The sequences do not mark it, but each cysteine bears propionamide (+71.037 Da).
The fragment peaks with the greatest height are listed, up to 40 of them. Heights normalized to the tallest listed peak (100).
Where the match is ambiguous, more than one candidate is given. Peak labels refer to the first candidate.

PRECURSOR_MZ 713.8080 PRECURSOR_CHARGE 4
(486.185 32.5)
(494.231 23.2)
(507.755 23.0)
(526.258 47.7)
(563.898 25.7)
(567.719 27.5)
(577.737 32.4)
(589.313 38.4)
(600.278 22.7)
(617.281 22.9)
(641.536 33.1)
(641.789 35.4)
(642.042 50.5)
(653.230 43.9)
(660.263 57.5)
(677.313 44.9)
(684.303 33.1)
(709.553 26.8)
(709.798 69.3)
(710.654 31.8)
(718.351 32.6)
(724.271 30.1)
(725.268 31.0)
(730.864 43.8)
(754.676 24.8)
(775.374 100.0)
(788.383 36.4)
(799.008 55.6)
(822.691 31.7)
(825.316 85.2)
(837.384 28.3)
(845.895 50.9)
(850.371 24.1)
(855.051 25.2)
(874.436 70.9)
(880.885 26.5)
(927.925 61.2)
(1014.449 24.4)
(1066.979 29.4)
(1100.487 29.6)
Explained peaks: y4 = 589.313, y5 = 718.351, y6 = 775.374, y7 = 874.436, y12(2+) = 730.864, y13(2+) = 788.383, y14(2+) = 845.895, y16(2+) = 1014.449, y18(2+) = 1100.487, y20(3+) = 822.691, y21(3+) = 855.051, y21(4+) = 641.536, b5 = 653.230, b6 = 724.271, b7 = 825.316, b12(2+) = 725.268, b16(3+) = 660.263, y14-17(2+) = 837.384, prec-17(4+) = 709.553, y21(4+) iso1 = 641.789, y21(4+) iso2 = 642.042, prec-17(4+) iso1 = 709.798
First choice: CDPHEATCYDDGKTYHVGEQWQK - near certain
PTMs: only the fixed ones
Elemental formula: C122H174N34O42S2
Calculated mass: 2851.1966 Da
Precursor error: +2.2 ppm
Bond coverage: 13 of 22
Source protein: Fibronectin (FN1, P02751)
Protein's organism: Homo sapiens
Precursor neutral mass: 2851.203 Da
Residues the ladder does not order: C1-D2, H4-E5, C8-Y9, K13-H16, Q20-K23

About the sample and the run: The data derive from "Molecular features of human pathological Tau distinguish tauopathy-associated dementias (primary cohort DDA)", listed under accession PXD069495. The sample is from Homo sapiens. The sample: material: cerebral cortex; clinical group: Alzheimer disease; extract: sarkosyl-insoluble fraction. Proteins were digested with trypsin. Measurements were performed with timsTOF Pro as the instrument.